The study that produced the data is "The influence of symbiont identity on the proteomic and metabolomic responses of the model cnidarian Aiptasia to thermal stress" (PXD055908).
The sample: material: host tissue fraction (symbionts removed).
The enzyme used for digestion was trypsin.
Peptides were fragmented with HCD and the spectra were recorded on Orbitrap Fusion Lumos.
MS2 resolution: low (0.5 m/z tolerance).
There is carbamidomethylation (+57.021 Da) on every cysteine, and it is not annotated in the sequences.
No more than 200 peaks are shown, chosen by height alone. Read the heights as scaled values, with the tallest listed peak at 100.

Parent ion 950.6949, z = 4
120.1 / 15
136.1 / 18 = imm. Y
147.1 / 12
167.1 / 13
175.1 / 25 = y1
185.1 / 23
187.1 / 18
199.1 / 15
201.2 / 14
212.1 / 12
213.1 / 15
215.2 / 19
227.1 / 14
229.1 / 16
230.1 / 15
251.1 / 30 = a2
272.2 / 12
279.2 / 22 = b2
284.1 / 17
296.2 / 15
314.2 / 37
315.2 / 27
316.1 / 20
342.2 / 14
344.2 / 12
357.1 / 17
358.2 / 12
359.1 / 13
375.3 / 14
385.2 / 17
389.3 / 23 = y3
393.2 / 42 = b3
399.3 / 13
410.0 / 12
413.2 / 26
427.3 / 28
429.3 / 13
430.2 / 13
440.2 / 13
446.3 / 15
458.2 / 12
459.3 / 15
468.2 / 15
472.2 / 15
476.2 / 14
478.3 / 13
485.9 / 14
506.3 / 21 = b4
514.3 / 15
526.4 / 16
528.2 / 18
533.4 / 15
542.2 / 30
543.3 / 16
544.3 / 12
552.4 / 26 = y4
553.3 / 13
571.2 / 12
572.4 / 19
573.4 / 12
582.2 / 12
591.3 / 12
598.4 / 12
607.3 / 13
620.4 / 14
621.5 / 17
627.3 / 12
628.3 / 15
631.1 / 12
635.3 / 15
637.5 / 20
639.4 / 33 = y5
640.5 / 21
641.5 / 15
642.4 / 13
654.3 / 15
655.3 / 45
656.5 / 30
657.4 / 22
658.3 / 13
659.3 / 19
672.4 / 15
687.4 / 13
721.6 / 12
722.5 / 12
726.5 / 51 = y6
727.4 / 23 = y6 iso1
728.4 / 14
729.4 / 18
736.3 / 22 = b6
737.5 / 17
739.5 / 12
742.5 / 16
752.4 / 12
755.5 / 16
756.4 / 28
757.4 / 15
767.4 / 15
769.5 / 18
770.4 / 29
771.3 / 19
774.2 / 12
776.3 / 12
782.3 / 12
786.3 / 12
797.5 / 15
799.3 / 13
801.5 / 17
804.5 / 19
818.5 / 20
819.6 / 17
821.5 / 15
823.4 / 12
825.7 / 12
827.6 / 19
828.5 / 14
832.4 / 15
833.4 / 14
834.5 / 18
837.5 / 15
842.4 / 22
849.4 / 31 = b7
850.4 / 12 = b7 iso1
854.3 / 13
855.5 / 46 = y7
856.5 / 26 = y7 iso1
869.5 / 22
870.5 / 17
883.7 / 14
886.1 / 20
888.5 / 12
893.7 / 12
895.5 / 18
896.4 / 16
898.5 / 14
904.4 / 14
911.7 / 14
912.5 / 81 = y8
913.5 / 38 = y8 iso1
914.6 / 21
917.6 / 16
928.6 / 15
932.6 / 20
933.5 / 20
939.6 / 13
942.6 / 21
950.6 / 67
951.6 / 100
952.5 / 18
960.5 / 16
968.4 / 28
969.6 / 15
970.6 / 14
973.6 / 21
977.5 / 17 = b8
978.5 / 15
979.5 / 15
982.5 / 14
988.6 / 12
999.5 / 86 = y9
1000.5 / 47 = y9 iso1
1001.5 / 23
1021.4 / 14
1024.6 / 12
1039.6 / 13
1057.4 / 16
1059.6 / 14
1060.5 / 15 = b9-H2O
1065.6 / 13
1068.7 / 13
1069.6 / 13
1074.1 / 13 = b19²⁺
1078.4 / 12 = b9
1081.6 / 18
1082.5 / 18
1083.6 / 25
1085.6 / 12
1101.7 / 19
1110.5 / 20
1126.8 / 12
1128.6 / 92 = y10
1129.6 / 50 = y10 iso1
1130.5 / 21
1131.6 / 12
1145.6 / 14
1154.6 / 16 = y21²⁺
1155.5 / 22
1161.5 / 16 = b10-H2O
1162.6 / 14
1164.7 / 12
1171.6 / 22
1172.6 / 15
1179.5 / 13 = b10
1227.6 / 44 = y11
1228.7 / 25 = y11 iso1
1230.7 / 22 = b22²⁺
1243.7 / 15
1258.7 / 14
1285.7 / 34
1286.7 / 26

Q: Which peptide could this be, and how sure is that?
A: DYNIDDLQTTVVDPEGEELPSEIVESGESSYTIR - confident, 99%

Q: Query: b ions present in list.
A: b2, b3, b4, b6, b7, b8, b9, b10, b19 and b22.

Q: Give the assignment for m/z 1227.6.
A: That peak, m/z 1227.6, is y11: the last 11 residues (VESGESSYTIR), charge 1+.